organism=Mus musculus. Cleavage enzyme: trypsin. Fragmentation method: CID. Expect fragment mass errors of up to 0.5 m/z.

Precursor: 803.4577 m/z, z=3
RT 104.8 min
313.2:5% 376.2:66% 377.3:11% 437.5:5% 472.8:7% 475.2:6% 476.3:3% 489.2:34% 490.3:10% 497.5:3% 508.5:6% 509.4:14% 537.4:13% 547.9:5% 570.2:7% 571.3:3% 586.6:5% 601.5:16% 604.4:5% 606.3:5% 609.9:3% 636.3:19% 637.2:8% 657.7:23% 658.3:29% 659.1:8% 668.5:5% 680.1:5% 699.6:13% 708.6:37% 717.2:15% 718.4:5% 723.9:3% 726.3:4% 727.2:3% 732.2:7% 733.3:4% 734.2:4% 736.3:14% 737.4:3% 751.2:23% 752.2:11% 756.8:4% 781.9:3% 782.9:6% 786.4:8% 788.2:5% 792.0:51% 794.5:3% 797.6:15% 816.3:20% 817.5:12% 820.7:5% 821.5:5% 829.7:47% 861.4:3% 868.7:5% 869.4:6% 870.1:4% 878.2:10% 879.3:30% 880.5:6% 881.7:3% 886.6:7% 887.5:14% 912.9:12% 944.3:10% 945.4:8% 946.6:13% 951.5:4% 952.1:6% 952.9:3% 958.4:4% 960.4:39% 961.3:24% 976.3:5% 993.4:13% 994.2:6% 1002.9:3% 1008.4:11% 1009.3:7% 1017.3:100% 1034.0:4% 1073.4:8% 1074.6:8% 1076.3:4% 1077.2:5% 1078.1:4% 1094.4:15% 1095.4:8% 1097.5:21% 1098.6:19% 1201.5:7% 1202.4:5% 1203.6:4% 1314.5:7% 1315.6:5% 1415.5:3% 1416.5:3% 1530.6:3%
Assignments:
y2 489.2
y3 636.3
y4 751.2
y5 879.3
y6 993.4
y7 1094.4
y8++ 604.4
b3 570.2
b4 717.2
b5 816.3
b7 944.3
b8 1073.4
b8++ 537.4
b9 1201.5
b9++ 601.5
b10 1314.5
b10++ 658.3
b11++ 708.6
b13++ 829.7
b15++ 960.4
b16++ 1017.3
y4-NH3 734.2
y5-H2O 861.4
y1 or y4++ 376.2
b16-H2O++ or b16-NH3++ 1008.4
parent-H2O+++ 797.6
y2 isotope 490.3
b3 isotope 571.3
y3 isotope 637.2
b4 isotope 718.4
y4 isotope 752.2
b5 isotope 817.5
y5 isotope 880.5
y6 isotope 994.2
y7 isotope 1095.4
b9 isotope 1202.4
b10 isotope 1315.6
Proposed peptide: (+229.16)-INLFVGAEQLTNQDFLK(+229.16), probability 99%
PTMs: a TMT 6/10/11-plex tag on the N-terminus and a TMT 6/10/11-plex tag on K17; Elemental formula: C105[13C]8H180N24[15N]2O31; Calculated monoisotopic mass: 2407.3517 Da; Matched intensity: 58%; Cleavages seen: 13 of 16; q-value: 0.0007; From protein: Voltage-dependent calcium channel subunit alpha-2/delta-3 (Cacna2d3, Q9Z1L5); Position in protein: 737-753; Species: Mus musculus; Observed mass: 2407.351 Da; Order not fixed by the main ion series: I1-L3, G6-A7